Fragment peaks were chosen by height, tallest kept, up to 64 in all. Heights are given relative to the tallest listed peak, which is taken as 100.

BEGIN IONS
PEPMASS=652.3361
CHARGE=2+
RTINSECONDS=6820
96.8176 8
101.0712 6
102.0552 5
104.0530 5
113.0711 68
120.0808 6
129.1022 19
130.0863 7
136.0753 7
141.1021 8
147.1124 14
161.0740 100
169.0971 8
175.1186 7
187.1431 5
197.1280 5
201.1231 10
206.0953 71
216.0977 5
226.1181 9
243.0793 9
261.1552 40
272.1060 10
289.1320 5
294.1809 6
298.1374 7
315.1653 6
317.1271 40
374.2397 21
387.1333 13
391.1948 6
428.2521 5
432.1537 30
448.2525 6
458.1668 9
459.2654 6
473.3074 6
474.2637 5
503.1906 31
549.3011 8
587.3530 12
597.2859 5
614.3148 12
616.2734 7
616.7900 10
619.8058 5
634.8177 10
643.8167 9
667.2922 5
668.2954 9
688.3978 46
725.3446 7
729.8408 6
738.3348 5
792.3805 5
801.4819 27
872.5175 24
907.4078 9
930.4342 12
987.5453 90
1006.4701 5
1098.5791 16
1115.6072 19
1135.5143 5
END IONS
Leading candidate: (cam)-MQDAITNVINK - 75%; else M(cam)QDAITNVINK - 15%
The fragments leave the site open.
Interpreted peaks under the best match:
101.0712  immonium Q
104.0530  immonium M
129.1022  y1-H2O
130.0863  y1-NH3
147.1124  y1
161.0740  a1
216.0977  int. TN
261.1552  y2
289.1320  a2
294.1809  y5 2+
315.1653  int. TNV
317.1271  b2
374.2397  y3
428.2521  y8-NH3 2+
432.1537  b3
473.3074  y4
503.1906  b4
549.3011  y10-H2O 2+
587.3530  y5
616.2734  b5
643.8167  p-NH3 2+
688.3978  y6
801.4819  y7
872.5175  y8
930.4342  b8
987.5453  y9
1098.5791  y10-NH3
1115.6072  y10

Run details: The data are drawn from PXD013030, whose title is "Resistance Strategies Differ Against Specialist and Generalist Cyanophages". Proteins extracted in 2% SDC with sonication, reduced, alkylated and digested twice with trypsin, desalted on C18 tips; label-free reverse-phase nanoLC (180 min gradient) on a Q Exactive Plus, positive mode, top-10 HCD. Conditions of this sample: organism: Synechococcus; treatment: cyanophage infection. Digestion enzyme: trypsin. Dissociation method: HCD.